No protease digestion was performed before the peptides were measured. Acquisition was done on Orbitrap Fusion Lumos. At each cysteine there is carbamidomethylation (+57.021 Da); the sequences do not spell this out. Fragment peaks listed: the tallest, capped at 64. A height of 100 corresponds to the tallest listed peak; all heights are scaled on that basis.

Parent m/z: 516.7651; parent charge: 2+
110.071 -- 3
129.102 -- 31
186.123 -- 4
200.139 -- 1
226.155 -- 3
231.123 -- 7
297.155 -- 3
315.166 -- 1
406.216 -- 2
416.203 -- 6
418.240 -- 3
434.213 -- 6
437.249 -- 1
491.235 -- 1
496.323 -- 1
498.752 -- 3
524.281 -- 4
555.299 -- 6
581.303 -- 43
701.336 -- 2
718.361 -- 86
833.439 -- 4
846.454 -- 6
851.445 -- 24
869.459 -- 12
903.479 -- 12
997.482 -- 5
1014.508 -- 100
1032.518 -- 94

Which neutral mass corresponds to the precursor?
Result 1031.516 Da; calc: (m/z − 1.00728) × 2.

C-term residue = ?
Tyrosine, written Y.

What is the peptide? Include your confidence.
EGKHGSVRY, probability 0.99

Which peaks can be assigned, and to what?
1032.52 precursor, 718.36 y6, 581.30 y5, 851.45 b8, 903.48 y8, 434.21 b4-H2O, 846.45 y7, 833.44 b8-H2O, 186.12 internal GK, 524.28 y4, 110.07 Imm-H, 297.16 b3-H2O, 701.34 y6-NH3, 315.17 b3, 437.25 y3, 491.24 b5-H2O